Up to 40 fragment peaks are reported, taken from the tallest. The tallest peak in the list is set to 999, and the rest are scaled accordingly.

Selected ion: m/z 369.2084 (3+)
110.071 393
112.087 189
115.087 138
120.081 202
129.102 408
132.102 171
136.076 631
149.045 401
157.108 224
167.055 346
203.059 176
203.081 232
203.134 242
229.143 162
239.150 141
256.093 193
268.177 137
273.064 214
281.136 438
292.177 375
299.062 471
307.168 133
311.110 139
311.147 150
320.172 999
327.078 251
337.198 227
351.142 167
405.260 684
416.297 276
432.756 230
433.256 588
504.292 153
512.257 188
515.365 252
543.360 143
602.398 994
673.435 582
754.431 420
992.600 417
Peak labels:
  112.087 Imm-R-NH3
  132.102 y1
  136.076 Imm-Y
  157.108 b2++
  512.257 b4-NH3
  754.431 b6
First choice: RRDTPKYGL
Confidence: strong, 90%
PTMs: none
Matched intensity: 14%
Cleavages seen: 3 of 8
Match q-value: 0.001

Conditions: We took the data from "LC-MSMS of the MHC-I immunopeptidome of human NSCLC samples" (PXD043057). The sample was prepared from Homo sapiens. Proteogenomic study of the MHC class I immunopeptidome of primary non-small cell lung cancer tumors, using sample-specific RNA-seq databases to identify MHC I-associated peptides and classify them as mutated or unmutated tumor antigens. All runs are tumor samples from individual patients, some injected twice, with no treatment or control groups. Recorded for this sample: material: lung tumor tissue; clinical group: non-small cell lung carcinoma; extract: MHC class I immunoprecipitation (W6/32), eluted peptides. Keep in mind that nobody digested this sample with a protease before measuring it. For these measurements the instrument was orbitrap.